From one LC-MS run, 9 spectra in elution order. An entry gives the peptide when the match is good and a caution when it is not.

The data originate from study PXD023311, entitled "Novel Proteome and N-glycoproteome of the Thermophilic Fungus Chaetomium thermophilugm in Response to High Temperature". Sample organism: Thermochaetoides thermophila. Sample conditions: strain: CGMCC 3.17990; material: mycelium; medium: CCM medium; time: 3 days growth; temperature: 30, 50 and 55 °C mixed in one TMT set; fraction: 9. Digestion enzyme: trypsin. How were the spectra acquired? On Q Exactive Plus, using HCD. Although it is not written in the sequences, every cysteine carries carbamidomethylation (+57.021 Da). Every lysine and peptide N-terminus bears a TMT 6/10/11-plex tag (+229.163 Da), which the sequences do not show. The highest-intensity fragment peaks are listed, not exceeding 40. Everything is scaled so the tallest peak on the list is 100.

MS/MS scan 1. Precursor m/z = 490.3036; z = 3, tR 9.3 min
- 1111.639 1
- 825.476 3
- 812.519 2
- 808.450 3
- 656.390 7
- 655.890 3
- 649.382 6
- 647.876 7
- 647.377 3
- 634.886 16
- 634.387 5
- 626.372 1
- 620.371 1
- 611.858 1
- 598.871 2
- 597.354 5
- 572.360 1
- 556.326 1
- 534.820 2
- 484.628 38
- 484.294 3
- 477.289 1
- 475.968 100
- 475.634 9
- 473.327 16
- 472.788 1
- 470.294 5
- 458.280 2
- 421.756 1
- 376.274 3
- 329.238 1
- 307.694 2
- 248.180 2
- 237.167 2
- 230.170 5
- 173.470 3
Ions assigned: no ion series assigned
Interpretation: none found
Measured neutral mass: 1467.889 Da

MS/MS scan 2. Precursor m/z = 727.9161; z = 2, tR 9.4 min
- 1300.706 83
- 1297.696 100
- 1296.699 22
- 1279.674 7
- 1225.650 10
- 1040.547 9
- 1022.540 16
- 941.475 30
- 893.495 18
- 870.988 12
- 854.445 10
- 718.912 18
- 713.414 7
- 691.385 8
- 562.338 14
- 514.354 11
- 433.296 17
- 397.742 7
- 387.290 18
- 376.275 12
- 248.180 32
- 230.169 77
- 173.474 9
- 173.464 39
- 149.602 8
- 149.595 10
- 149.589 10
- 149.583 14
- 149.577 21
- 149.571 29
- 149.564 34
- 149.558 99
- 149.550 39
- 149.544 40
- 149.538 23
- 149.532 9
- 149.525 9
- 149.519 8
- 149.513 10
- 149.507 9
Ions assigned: no ion series assigned
Interpretation: none found
Measured neutral mass: 1453.818 Da

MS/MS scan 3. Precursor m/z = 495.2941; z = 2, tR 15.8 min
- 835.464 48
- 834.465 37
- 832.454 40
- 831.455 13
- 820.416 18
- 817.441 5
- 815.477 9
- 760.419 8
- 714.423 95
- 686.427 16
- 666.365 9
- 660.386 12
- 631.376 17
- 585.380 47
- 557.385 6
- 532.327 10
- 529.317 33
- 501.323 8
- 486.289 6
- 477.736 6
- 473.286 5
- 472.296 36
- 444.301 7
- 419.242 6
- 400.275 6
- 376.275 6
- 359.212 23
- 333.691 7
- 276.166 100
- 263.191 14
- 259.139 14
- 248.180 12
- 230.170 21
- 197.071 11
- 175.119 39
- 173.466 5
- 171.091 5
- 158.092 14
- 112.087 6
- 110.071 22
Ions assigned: no ion series assigned
Interpretation: none found
Measured neutral mass: 988.574 Da

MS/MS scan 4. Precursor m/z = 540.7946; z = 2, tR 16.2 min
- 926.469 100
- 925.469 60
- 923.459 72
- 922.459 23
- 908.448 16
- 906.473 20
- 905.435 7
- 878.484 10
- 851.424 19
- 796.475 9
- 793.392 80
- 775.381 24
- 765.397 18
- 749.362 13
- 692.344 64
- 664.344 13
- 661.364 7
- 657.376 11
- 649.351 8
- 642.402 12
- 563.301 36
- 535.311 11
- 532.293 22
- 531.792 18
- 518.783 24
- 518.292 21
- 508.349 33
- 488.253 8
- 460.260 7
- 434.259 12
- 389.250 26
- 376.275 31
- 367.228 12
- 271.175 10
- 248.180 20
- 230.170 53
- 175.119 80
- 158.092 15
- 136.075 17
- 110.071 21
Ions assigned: y1-17 = 158.09 | y1 = 175.12 | tag ion = 230.17 | y2-17 = 271.18 | y3 = 389.25 | b2 = 434.26 | y4 = 518.29 | precursor-18^2 = 531.79 | precursor-18^2+i = 532.29 | a3 = 535.31 | b3 = 563.30 | b4 = 692.34 | a5 = 765.40 | b5-18 = 775.38 | b5 = 793.39 | a6 = 878.48 | b6 = 906.47
Interpretation: GFEETIR
Assignment confidence: more likely than not
Measured neutral mass: 1079.575 Da

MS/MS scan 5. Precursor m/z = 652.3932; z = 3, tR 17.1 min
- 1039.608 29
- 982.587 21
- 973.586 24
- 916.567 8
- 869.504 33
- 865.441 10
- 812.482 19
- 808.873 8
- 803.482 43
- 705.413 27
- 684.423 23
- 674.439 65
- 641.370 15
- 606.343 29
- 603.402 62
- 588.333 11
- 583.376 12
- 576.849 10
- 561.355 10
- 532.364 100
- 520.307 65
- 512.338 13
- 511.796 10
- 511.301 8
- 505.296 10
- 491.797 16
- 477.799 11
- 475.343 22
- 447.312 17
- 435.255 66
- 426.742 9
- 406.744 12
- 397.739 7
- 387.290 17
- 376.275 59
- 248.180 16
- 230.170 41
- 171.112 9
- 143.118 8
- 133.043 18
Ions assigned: no ion series assigned
Interpretation: no confident match
Measured neutral mass: 1954.158 Da

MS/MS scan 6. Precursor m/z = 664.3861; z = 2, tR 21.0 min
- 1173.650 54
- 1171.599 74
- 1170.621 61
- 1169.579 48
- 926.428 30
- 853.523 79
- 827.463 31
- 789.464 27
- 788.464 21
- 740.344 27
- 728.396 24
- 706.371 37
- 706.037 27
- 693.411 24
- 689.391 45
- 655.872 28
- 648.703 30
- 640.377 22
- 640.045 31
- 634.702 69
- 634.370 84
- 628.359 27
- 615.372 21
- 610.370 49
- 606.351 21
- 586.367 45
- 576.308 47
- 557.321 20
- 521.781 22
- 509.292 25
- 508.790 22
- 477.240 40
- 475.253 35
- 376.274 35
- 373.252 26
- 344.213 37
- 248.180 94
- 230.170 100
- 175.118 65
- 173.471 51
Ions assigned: y1 = 175.12 | tag ion = 230.17 | b1 = 344.21 | b2 = 475.25 | precursor-17^2 = 655.87 | b5 = 728.40 | b6 = 827.46 | y9 = 853.52
Interpretation: NMPGVVIAAAR
Assignment confidence: more likely than not
Measured neutral mass: 1326.758 Da

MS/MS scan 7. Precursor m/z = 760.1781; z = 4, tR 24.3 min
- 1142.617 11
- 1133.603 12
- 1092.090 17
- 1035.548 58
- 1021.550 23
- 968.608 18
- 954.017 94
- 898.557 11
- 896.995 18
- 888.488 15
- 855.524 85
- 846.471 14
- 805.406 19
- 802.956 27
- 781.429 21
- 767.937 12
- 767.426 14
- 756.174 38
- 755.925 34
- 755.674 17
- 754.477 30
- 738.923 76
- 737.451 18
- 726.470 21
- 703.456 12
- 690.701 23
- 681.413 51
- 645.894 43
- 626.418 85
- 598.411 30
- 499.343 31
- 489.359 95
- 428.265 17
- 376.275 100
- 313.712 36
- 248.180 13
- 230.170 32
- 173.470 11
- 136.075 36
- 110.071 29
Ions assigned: immonium H = 110.07 | tag ion = 230.17 | y3^2 = 313.71 | y1 = 376.28 | y5^2 = 428.27 | y2 = 489.36 | y3 = 626.42 | y4-17 = 737.45 | y4 = 754.48 | precursor-18^4 = 755.67 | precursor-17^4 = 755.93 | precursor-17^4+i = 756.17 | y5 = 855.52 | y6 = 968.61
Interpretation: AIAAGNVAWVGMLSSLSPDITQHLK
Assignment confidence: highly likely
Mods: only the fixed ones; Elemental formula: C131[13C]8H227N33[15N]2O38S; Precursor mass error: -0.1 ppm; Bonds covered: 6 of 24; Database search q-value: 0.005; Source protein: Mediator of RNA polymerase II transcription subunit 12 (CTHT_0013970, G0S1K9); Organism: Chaetomium thermophilum; Measured neutral mass: 3036.683 Da

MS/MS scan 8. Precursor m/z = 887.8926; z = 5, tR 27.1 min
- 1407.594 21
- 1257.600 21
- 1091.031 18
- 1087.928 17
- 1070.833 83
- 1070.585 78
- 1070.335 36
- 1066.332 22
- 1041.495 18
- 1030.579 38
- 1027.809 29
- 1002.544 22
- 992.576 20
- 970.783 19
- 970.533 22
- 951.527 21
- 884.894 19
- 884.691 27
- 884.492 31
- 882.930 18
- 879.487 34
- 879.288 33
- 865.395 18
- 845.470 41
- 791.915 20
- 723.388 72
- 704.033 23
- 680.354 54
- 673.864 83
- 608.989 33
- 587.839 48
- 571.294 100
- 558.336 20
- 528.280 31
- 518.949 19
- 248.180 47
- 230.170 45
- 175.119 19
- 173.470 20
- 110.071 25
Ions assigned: no ion series assigned
Interpretation: no reliable match
Measured neutral mass: 4434.427 Da

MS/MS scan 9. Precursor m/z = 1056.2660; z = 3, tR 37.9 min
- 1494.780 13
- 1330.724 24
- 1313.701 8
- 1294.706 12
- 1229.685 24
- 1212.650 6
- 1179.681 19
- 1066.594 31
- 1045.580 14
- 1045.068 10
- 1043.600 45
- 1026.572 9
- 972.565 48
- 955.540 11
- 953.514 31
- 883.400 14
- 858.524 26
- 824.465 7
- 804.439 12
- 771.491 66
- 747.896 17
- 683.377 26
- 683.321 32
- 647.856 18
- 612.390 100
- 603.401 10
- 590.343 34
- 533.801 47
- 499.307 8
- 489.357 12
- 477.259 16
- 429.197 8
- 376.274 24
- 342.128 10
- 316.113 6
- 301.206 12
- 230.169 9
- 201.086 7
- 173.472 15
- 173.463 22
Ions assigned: no ion series assigned
Interpretation: no reliable match
Measured neutral mass: 3165.776 Da